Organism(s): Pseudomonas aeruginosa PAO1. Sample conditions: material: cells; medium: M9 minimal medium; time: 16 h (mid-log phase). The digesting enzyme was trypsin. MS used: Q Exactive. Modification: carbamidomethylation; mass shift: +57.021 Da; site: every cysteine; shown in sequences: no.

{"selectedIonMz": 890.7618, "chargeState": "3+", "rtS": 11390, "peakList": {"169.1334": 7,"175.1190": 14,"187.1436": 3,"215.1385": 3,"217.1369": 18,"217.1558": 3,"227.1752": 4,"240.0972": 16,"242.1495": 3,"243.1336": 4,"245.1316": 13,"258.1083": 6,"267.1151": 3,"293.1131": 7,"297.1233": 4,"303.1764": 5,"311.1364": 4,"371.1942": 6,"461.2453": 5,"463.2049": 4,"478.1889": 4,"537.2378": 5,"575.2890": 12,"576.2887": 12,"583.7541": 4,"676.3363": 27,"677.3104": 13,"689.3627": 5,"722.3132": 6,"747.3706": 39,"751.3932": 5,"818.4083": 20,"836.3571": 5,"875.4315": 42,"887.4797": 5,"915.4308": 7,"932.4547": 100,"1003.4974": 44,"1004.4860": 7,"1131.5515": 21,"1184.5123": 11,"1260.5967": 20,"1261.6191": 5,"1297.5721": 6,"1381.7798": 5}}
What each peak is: 175.1190: y1 | 215.1385: internal-IE-CO | 217.1369: a2 | 227.1752: internal-II | 240.0972: internal-EQ-H2O | 243.1336: internal-IE | 245.1316: b2 | 258.1083: internal-EQ | 293.1131: internal-YE | 303.1764: y2 | 371.1942: internal-IEQ | 461.2453: y4 | 478.1889: internal-YEAN | 537.2378: b4 | 575.2890: y5 | 576.2887: internal-PMSFI | 676.3363: y6 | 722.3132: b6 | 747.3706: y7 | 818.4083: y8 | 875.4315: y9 | 915.4308: y10-NH3 | 932.4547: y10 | 1003.4974: y11 | 1131.5515: y12 | 1184.5123: b10 | 1260.5967: y13
Candidate peptides: {"LMYEANPMSFIIEQAGGAATNGTQR": "99%"}
Chemical formula: C114H180N32O38S2
Theoretical neutral mass: 2669.2578 Da
Precursor mass error: +2.2 ppm
Cleavages seen: 16 of 24
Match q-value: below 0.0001
Protein: Fructose-1,6-bisphosphatase class 1 (fbp, Q9HU73)
Species: Pseudomonas aeruginosa